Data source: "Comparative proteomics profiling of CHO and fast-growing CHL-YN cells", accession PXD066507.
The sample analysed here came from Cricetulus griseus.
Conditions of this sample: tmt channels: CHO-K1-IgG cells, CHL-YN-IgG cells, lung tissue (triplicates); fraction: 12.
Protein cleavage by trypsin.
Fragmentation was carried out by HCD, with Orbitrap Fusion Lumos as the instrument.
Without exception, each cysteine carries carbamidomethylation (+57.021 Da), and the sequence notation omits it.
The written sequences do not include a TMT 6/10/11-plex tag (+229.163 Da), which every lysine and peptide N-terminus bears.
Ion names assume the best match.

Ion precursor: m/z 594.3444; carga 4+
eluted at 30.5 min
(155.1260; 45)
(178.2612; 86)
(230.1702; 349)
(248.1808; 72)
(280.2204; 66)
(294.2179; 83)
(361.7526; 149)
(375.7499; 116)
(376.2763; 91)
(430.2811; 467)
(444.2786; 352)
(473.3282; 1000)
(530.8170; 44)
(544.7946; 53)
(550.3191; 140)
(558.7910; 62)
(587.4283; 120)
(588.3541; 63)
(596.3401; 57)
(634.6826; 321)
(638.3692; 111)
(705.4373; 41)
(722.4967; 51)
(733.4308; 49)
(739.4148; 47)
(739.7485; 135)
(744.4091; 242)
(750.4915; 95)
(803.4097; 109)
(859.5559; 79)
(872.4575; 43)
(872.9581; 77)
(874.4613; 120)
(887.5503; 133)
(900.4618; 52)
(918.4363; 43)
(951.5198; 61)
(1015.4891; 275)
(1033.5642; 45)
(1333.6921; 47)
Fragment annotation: 230.1702 -> tag ion, 294.2179 -> b1++, 375.7499 -> b2++, 376.2763 -> y1, 444.2786 -> b3++, 473.3282 -> y2, 550.3191 -> b5++, 587.4283 -> b1, 588.3541 -> y3, 596.3401 -> b9+++, 634.6826 -> b10+++, 638.3692 -> y7++, 722.4967 -> a2, 744.4091 -> y9++, 750.4915 -> b2, 859.5559 -> a3, 887.5503 -> b3, 900.4618 -> int(PDTNKD), 951.5198 -> b10++
Plausible peptides: {"KYHPDTNKDDPK": "very strong, 99%"}
Precursor error: +0.9 ppm | Share of listed intensity explained: 63% | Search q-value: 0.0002 | Order not fixed by the main ion series: P4-D5, T6-D9